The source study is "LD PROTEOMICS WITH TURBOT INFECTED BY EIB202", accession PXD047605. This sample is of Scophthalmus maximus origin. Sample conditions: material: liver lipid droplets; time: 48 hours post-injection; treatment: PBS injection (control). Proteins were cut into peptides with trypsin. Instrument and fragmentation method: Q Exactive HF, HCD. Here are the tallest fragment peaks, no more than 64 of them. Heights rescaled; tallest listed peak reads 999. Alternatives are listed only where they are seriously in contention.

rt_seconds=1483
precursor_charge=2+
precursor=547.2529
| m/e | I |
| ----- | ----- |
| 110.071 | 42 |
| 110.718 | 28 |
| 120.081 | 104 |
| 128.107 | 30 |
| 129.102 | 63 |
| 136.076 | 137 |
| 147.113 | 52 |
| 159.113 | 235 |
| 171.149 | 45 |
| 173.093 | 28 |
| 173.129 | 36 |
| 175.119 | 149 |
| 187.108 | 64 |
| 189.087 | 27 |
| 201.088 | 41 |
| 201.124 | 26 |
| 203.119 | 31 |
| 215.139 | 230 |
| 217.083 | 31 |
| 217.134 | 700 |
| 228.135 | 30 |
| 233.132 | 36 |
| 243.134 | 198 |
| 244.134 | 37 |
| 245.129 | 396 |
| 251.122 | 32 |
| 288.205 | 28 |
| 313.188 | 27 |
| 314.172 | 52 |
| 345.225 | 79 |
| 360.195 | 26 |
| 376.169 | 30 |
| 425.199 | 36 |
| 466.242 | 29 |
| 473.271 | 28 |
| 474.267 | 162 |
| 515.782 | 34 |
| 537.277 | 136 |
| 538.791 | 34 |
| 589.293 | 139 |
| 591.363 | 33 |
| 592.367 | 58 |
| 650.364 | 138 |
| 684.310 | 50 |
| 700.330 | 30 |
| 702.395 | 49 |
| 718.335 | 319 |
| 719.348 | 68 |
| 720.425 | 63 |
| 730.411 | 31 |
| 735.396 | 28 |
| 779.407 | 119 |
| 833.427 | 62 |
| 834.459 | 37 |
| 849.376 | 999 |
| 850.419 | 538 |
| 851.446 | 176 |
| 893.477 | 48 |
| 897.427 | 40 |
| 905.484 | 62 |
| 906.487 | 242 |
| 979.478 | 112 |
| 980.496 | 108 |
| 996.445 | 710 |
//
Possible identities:
1. PFMEDEGLR, 0.99
Formula: C47H72N12O16S | Monoisotopic mass: 1092.4910 Da | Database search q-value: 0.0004 | Source protein: Tetraspanin (LOC118287442, A0A2U9B330) | Position in protein: 119-127 | Residues the ladder does not order: none
Marked peaks: 175.119 (y1) | 288.205 (y2) | 345.225 (y3) | 474.267 (y4) | 589.293 (y5) | 718.335 (y6) | 849.376 (y7) | 996.445 (y8) | 245.129 (b2) | 376.169 (b3) | 700.330 (y6-18) | 217.134 (a2) | 120.081 (imm. F)